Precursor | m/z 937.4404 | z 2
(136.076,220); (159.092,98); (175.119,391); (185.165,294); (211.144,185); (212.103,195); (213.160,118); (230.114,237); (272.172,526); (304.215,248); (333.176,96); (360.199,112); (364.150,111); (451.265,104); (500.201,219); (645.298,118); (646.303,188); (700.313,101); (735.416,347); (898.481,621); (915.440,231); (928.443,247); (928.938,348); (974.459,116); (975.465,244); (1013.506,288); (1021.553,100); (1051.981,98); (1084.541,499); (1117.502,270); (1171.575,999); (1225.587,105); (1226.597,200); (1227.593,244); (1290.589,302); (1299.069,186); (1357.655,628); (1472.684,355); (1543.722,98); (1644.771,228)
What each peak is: {"y1 +R": 175.12, "y3 +LY": 451.27, "y6 +GQV": 735.42, "y7 +Y": 898.48, "y8 +D": 1013.51, "y9 +A": 1084.54, "y10 +S": 1171.58, "y11 +W": 1357.66, "y12 +D": 1472.68, "y13 +A": 1543.72, "y14 +T": 1644.77, "b2 +QT": 230.11, "b2-H2O": 212.10, "b5-NH3": 500.20, "p-H2O^2": 928.44, "internal VL-CO": 185.17, "internal VL": 213.16, "Y immonium": 136.08, "W immonium": 159.09, "p-H2O^2 13C": 928.94}
Top candidate: QTTADWSADYGQVLYR - 99%
Formula: C83H120N22O28; Theoretical neutral mass: 1872.8642 Da; Bonds covered: 11 of 15; Protein's organism: Synechocystis sp.

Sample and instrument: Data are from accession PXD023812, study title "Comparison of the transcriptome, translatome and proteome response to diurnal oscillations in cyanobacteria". Derived from Synechocystis sp. PCC 6803 substr. GT-I. Sample conditions: strain: PCC 6803 substrain GT-I; material: cells; medium: BG-11; setting: turbidostat photobioreactor, artificial day-night light regime, 7% CO2. Protein digestion was performed with trypsin. Which instrument and fragmentation? Q Exactive HF and HCD.